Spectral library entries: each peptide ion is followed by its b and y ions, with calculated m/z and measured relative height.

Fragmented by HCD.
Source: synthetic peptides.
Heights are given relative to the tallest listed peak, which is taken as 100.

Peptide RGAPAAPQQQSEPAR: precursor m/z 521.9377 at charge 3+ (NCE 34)
172.108  1 = y3 2+ / 175.119  5 = y1 / 191.614  1 = b4 2+ / 246.156  1 = y2 / 262.651  1 = b6 2+
285.167  3 = b3 / 311.177  1 = b7 2+ / 343.209  24 = y3 / 344.175  1 = y6 2+ / 375.206  1 = b8 2+
439.236  2 = b9 2+ / 453.257  20 = b5 / 472.251  6 = y4 / 520.760  12 = y9 2+ / 524.294  100 = b6
556.278  1 = y10 2+ / 559.283  29 = y5 / 621.347  1 = b7 / 687.342  21 = y6 / 749.405  12 = b8
815.401  25 = y7 / 877.464  4 = b9 / 943.459  6 = y8 / 1040.512  3 = y9

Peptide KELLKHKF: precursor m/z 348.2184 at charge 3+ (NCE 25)
166.086  44 = y1 / 216.124  46 = y3 2+ / 258.145  4 = b2 / 280.171  9 = y4 2+ / 294.181  30 = y2
336.713  9 = y5 2+ / 371.229  17 = b3 / 375.237  24 = b6 2+ / 393.255  35 = y6 2+ / 431.240  78 = y3
439.285  36 = b7 2+ / 457.777  100 = y7 2+ / 484.313  15 = b4 / 559.335  23 = y4 / 612.408  6 = b5
672.419  17 = y5 / 749.467  17 = b6

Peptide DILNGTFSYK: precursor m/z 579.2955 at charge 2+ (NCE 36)
147.113  23 = y1 / 229.118  100 = b2 / 310.176  36 = y2 / 323.166  2 = y5 2+ / 342.202  5 = b3
397.208  61 = y3 / 456.245  1 = b4 / 513.267  1 = b5 / 544.277  36 = y4 / 645.324  10 = y5
702.346  47 = y6 / 816.389  62 = y7 / 929.473  43 = y8

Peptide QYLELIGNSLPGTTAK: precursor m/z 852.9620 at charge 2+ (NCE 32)
147.113  20 = y1 / 218.150  4 = y2 / 292.129  21 = b2 / 319.198  8 = y3 / 405.213  19 = b3
534.256  11 = b4 / 574.320  100 = y6 / 647.340  9 = b5 / 687.404  8 = y7 / 774.436  9 = y8
888.479  8 = y9 / 945.500  57 = y10 / 1058.584  18 = y11 / 1171.668  14 = y12 / 1300.711  8 = y13

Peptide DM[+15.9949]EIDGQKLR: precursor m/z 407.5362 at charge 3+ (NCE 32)
175.119  57 = y1 / 208.653  8 = y3 2+ / 263.070  24 = b2 / 272.682  2 = y4 2+ / 288.203  88 = y2
301.193  100 = y5 2+ / 358.706  80 = y6 2+ / 392.112  10 = b3 / 415.248  70 = y7 2+ / 416.298  90 = y3
479.769  27 = y8 2+ / 505.196  2 = b4 / 544.357  10 = y4 / 601.378  46 = y5 / 716.405  86 = y6
829.489  4 = y7

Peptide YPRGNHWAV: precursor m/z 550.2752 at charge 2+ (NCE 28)
118.086  2 = y1 / 189.123  5 = y2 / 261.123  4 = b2 / 363.178  28 = b6 2+ / 375.203  9 = y3
456.217  94 = b7 2+ / 468.744  6 = y8 2+ / 491.736  93 = b8 2+ / 588.289  5 = b5 / 725.348  100 = b6

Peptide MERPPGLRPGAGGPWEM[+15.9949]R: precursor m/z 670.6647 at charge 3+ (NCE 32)
175.119  34 = y1 / 261.090  10 = b2 / 322.154  24 = y2 / 417.191  71 = b3 / 469.255  57 = b8 2+
537.245  6 = y10 2+ / 610.322  5 = b12 2+ / 638.833  29 = b13 2+ / 668.318  10 = b6 / 748.875  7 = y14 2+
780.399  33 = b15 2+ / 781.403  19 = b7 / 797.401  39 = y15 2+ / 844.920  100 = b16 2+ / 1073.483  12 = y10

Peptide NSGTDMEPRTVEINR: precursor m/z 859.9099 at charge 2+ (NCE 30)
175.119  29 = y1 / 289.162  5 = y2 / 402.246  21 = y3 / 492.783  77 = y8 2+ / 557.304  6 = y9 2+
622.824  100 = y10 2+ / 802.888  10 = y14 2+ / 984.559  9 = y8 / 1317.574  12 = b12 / 1544.701  10 = b14